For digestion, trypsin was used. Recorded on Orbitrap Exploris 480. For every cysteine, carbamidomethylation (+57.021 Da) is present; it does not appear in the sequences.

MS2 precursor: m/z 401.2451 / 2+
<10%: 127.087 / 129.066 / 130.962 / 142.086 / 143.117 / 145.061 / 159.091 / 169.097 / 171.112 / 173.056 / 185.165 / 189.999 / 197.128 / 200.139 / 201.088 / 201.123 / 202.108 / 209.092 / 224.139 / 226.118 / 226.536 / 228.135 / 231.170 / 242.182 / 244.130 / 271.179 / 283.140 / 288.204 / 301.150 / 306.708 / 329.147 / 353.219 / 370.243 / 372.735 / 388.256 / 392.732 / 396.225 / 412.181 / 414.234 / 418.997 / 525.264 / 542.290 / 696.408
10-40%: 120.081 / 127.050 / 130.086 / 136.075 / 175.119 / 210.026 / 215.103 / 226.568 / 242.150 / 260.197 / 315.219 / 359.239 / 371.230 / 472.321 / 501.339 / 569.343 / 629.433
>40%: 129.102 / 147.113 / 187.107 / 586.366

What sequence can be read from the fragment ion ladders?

The 2+ precursor ion, m/z 401.2451, has neutral mass 800.476 Da.

y ladder, read from the C-terminal end, beginning with water plus a proton (19.018):
y1 147.113: +128.095 = K
y2 260.197: +113.084 = L/I
y3 388.256: +128.059 = Q
y4 501.339: +113.083 = L/I
y5 629.433: +128.094 = K
Delta mass, final y ion to intact peptide (MH+): 172.05 = a gap, perhaps D + G

Here is the b series, read from the N-terminus and starting from a proton (1.007):
b2 173.056: +172.049 = a gap, perhaps D + G
b3 301.150: +128.094 = K
b4 414.234: +113.084 = L/I
b5 542.290: +128.056 = Q
End of the b ladder to MH+ - H2O: 241.18 = a gap, perhaps K + L/I

These singly charged ions give only part of the sequence: [172.049]KLQLK. L stands for leucine or isoleucine, which have the same mass.

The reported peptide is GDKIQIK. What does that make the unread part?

Gap 172.049 -> GD (172.048)
Total: 800.476 Da calculated, 800.476 Da from the precursor.

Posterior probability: 99%
Labelled peaks: y1-H2O (129.102), y1-NH3 (130.086), a2 (145.061), y1 (147.113), b2 (173.056), y2 (260.197), b3-H2O (283.140), b3 (301.150), y5-NH3 2+ (306.708), y5 2+ (315.219), y3-H2O (370.243), y3-NH3 (371.230), y6 2+ (372.735), y3 (388.256), precursor-NH3 2+ (392.732), b4-H2O (396.225), b4 (414.234), y4 (501.339), b5-NH3 (525.264), b5 (542.290), y5 (629.433)